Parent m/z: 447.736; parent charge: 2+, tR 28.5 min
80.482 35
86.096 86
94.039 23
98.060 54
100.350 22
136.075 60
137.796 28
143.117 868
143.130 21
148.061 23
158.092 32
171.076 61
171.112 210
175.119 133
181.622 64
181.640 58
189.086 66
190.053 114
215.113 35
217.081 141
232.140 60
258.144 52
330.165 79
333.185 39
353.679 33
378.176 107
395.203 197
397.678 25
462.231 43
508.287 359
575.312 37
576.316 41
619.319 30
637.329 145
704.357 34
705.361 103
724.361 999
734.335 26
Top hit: AVSEIYGR, 99%
Modifications: none
Bond coverage: 6 of 7
Measured neutral mass: 893.457 Da
Ion assignments: L/I immonium 86.096, Y immonium 136.075, a2 143.117, y1-NH3 158.092, b2 171.112, y1 175.119, internal-SE-CO 189.086, y2-NH3 215.113, internal-SE 217.081, y2 232.140, b3 258.144, internal-SEI 330.165, y6-H2O++ 353.679, y3-NH3 378.176, y3 395.203, y4 508.287, y5-H2O 619.319, y5 637.329, y6 724.361

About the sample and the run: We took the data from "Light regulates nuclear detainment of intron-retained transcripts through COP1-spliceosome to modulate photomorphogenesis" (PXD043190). The sample comes from Arabidopsis thaliana. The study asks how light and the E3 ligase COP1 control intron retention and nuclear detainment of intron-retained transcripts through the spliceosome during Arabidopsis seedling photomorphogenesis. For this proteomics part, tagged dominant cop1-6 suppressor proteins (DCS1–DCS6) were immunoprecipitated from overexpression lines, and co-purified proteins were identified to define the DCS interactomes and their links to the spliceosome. Digested with trypsin. Setup: Orbitrap Fusion, HCD.